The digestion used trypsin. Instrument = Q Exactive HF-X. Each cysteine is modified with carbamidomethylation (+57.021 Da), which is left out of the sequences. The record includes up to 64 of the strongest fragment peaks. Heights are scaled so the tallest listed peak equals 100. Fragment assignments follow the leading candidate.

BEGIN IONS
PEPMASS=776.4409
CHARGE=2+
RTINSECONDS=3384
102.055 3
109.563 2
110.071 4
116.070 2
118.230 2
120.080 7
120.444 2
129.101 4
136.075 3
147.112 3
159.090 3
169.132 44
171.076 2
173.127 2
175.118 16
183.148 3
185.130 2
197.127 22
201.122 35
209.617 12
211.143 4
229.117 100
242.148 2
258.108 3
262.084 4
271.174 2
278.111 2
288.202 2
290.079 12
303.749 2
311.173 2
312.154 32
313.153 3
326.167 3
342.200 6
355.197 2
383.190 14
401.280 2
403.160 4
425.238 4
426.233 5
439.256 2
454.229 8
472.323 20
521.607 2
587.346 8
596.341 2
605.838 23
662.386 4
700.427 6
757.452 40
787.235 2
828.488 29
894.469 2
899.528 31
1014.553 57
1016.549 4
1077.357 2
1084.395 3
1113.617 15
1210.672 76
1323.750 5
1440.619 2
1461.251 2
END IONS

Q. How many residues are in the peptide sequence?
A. Residue count: 15.

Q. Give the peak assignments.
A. 175.118 [y1 +R]; 288.202 [y2 +L]; 401.280 [y3 +L]; 472.323 [y4 +A]; 587.346 [y5 +D]; 700.427 [y6 +I]; 757.452 [y7 +G]; 828.488 [y8 +A]; 899.528 [y9 +A]; 1014.553 [y10 +D]; 1113.617 [y11 +V]; 1210.672 [y12 +P]; 605.838 [y12++]; 1323.750 [y13 +I]; 662.386 [y13++]; 229.117 [b2 +VE]; 342.200 [b3 +I]; 439.256 [b4 +P]; 271.174 [y2-NH3]; 201.122 [a2]; 169.132 [int(PV-CO)]; 183.148 [int(IP-CO)]; 197.127 [int(PV)]; 211.143 [int(IP)]; 242.148 [int(AGI)]; 258.108 [int(DAA)]; 312.154 [int(PVD)]; 383.190 [int(PVDA)]; 425.238 [int(IPVD)]; 454.229 [int(PVDAA)]; 102.055 [imm(E)]

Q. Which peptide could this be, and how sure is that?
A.
1) VEIPVDAAGIDALLR, probability 0.99

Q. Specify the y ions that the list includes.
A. y1, y2, y3, y4, y5, y6, y7, y8, y9, y10, y11, y12 and y13.

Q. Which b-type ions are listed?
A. b2, b3 and b4.

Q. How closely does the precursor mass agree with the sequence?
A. Error +0.3 ppm vs. calculated m/z 776.4407.

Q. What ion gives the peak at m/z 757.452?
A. The peak at m/z 757.452 is the ion y7, which here means the last 7 residues (GIDALLR), charge 1+.